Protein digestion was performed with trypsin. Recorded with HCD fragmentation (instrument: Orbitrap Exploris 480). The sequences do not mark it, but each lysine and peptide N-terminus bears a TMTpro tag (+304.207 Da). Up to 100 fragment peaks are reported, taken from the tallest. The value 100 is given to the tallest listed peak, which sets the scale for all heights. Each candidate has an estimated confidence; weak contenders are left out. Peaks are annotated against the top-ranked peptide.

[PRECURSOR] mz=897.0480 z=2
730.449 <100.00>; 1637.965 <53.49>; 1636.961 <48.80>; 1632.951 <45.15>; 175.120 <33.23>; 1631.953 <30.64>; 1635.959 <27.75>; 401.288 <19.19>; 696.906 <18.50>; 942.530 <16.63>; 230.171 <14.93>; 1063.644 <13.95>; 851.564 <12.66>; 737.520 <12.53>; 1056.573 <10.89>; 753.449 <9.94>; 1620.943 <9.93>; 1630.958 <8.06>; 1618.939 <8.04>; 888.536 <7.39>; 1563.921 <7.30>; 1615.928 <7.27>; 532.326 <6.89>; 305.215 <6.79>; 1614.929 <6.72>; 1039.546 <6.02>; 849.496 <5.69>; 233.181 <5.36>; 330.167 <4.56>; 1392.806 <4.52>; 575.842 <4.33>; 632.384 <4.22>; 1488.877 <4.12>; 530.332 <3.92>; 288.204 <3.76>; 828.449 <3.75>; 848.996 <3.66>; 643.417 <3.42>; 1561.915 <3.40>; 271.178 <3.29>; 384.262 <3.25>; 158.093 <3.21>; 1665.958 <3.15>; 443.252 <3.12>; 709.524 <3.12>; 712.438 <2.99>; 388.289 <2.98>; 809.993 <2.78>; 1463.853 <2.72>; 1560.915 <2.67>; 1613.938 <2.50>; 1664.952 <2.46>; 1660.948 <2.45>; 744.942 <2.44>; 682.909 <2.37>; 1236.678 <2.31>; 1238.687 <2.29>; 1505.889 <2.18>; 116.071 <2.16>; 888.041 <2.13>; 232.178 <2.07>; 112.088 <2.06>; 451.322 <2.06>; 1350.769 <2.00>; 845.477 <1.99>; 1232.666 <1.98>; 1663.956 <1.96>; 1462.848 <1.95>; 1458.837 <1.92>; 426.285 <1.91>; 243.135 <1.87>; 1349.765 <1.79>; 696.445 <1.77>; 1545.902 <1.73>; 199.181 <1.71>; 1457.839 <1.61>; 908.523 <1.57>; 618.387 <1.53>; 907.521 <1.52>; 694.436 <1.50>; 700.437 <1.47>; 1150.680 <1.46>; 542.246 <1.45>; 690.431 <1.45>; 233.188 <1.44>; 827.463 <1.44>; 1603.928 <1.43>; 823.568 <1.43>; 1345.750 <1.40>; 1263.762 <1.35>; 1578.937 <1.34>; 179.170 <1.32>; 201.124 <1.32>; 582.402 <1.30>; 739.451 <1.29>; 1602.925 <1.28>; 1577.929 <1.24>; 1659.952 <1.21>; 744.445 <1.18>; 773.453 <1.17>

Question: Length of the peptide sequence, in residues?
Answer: A total of 10 residues.

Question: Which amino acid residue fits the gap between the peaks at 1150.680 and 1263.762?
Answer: The spacing of 113.082 matches leucine or isoleucine (L/I), whose residue mass is 113.084.

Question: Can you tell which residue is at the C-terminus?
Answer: Arginine [R].

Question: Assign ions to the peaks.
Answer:
mz,ion
112.088,Imm-R-NH3
158.093,y(1)-NH3+
175.120,y(1)+
201.124,int SL
243.135,int LE
271.178,y(2)-NH3+
288.204,y(2)+
305.215,whole tag
330.167,int SLE
384.262,y(3)-NH3+
401.288,y(3)+
443.252,int SLEL
530.332,y(4)+
542.246,int PDSLE
575.842,b(5)++
632.384,b(6)++
643.417,y(5)+
696.906,b(7)++
709.524,a(1)+
712.438,y(6)-H2O+
730.449,y(6)+
737.520,b(1)+
744.445,b(8)-H2O++
753.449,b(8)++
809.993,b(9)++
823.568,a(2)+
827.463,y(7)-H2O+
828.449,y(7)-NH3+
845.477,y(7)+
851.564,b(2)+
888.041,parent-H2O++
888.536,parent-NH3++
942.530,y(8)+
1039.546,y(9)-NH3+
1056.573,y(9)+
1063.644,b(4)+
1150.680,b(5)+
1263.762,b(6)+
1392.806,b(7)+
1505.889,b(8)+

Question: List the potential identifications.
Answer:
#1 KNPDSLELIR (0.99)

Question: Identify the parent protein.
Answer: Argininosuccinate lyase (Asl, Q91YI0), residues 288 to 297.

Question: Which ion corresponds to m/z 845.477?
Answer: The peak at m/z 845.477 comes from y(7)+, that is, the last 7 residues (DSLELIR), charge 1+.

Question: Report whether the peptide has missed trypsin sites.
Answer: Missed sites: 1, after K1.

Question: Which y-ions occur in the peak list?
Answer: y1, y2, y3, y4, y5, y6, y7, y8 and y9.